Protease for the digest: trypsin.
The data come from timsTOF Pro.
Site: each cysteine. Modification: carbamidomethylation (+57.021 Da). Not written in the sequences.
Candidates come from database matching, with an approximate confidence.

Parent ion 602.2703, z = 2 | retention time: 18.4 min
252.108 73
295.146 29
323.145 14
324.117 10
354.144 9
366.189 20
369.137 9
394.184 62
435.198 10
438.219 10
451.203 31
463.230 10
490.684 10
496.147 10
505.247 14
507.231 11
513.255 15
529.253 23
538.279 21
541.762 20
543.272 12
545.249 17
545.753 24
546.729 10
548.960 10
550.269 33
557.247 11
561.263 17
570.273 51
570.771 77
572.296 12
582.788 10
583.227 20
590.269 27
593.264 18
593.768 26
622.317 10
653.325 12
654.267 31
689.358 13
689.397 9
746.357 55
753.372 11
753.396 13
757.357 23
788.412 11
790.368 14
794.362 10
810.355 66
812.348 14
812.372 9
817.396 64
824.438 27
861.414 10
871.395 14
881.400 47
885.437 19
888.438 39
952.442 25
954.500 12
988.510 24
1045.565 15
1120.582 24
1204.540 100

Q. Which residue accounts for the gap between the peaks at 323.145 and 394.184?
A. Between the peaks lies a gap of 71.039, matching alanine (A), for which the residue mass is 71.037.

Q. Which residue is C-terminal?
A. Arginine, written R.

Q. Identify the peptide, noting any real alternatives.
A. GGHAAGVAM[Oxidation]M[Oxidation]NR - almost certain

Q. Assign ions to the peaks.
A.
* 252.108 = b3
* 323.145 = b4
* 366.189 = a5
* 394.184 = b5
* 451.203 = b6
* 545.249 = y10^2
* 550.269 = b7
* 570.273 = p-CH4SO^2
* 583.227 = y4
* 590.269 = y5-CH4SO
* 593.264 = p-H2O^2
* 593.768 = p-H2O^2 isotope
* 654.267 = y5
* 746.357 = y7-CH4SO
* 810.355 = y7
* 817.396 = y8-CH4SO
* 881.400 = y8
* 888.438 = y9-CH4SO
* 952.442 = y9

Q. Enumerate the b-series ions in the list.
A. b3, b4, b5, b6 and b7.

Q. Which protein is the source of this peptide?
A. L-methionine gamma-lyase (CCNA_03271, A0A0H3CCV9), residues 318 to 329.

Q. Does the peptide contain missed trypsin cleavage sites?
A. None.